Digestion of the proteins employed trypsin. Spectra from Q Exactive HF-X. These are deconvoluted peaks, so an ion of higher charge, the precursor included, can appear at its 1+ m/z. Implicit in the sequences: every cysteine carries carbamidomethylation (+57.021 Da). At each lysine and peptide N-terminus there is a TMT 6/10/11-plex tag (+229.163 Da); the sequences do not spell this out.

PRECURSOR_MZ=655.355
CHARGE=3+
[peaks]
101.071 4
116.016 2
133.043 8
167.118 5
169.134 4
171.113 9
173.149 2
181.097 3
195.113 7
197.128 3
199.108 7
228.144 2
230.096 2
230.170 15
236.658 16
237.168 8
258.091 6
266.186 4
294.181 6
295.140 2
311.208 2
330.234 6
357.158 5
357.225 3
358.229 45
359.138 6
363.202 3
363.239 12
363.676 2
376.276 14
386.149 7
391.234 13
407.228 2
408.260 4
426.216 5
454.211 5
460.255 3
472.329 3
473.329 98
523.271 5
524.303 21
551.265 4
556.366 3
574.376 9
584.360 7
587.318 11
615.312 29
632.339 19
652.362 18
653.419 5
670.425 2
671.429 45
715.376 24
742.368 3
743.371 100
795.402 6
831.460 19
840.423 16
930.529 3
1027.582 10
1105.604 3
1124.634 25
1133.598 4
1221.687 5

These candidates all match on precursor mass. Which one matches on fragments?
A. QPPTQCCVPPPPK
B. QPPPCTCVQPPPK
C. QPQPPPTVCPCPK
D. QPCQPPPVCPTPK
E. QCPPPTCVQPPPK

QPCQPPPVCPTPK, option D.

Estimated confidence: 0.99
Fragment annotation:
- b_4, 743.371
- y_2, 473.329
- y_4, 671.429
- b_1, 358.229
- b_3, 615.312
- y_8, 1124.634
- a_4, 715.376
- y_5, 831.460
- b_5, 840.423
- intact tag, 230.170
- y_1, 376.276
- PPPV internal, 391.234
- a_3, 587.318
- y_7, 1027.582
- y_3, 574.376
- PT-28 internal, 171.113
- y_2^2+, 237.168
- C(cam) immonium, 133.043
- PCQ internal, 386.149
- PP internal, 195.113
- PT internal, 199.108
- PC internal, 258.091
- PPV internal, 294.181
- CPT internal, 359.138
- a_1, 330.234
- y_12-17^2+, 795.402
- PPVC internal, 454.211
- PVC internal, 357.158
- y_9, 1221.687
- PP-28 internal, 167.118
- y_4-18, 653.419
- PPPVC internal, 551.265
- b_8, 1133.598
- PV-28 internal, 169.134
- Q immonium, 101.071
- PV internal, 197.128
- a_8, 1105.604
- PT-18 internal, 181.097
- y_3-18, 556.366
- y_6, 930.529
- PC-28 internal, 230.096
- y_5-18^2+, 407.228